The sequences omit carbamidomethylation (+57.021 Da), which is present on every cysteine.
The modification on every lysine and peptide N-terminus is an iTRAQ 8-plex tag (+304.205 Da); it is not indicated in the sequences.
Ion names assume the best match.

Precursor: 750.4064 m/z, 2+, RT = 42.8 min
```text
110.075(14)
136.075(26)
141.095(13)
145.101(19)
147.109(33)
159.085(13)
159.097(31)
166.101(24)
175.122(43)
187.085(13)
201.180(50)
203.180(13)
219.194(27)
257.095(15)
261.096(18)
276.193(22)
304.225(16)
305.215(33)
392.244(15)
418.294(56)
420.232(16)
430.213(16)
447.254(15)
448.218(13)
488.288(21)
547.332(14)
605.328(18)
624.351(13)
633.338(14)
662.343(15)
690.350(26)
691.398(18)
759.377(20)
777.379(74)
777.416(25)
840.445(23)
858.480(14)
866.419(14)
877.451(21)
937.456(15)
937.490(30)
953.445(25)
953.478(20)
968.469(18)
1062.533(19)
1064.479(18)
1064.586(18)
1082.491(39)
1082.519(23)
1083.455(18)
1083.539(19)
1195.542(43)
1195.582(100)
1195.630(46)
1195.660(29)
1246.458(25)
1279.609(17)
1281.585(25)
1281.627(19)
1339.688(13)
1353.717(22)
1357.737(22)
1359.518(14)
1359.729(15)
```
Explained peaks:
mz,ion
175.12,y1
866.42,y6
953.48,y7
1082.52,y8
418.29,b1
547.33,b2
691.40,b4
420.23,y3-NH3
1064.48,y8-H2O
136.08,imm. Y
305.22,cleaved tag
Hits:
  LESGWWYVR (strong, 90%)
Formula: C65[13C]7H102N17[15N]O17; Monoisotopic mass: 1498.7876 Da; Error: +7.1 ppm; Explained intensity: 18%; Cleavages seen: 5 of 8; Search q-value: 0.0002; Residues whose order the peaks leave open: W5-V8

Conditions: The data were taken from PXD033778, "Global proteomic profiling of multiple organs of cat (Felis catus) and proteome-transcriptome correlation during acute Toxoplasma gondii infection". The sample is from Felis catus. Conditions of this sample: time: 7 days post-infection. The proteins underwent trypsin digestion. Data acquired on TripleTOF 5600.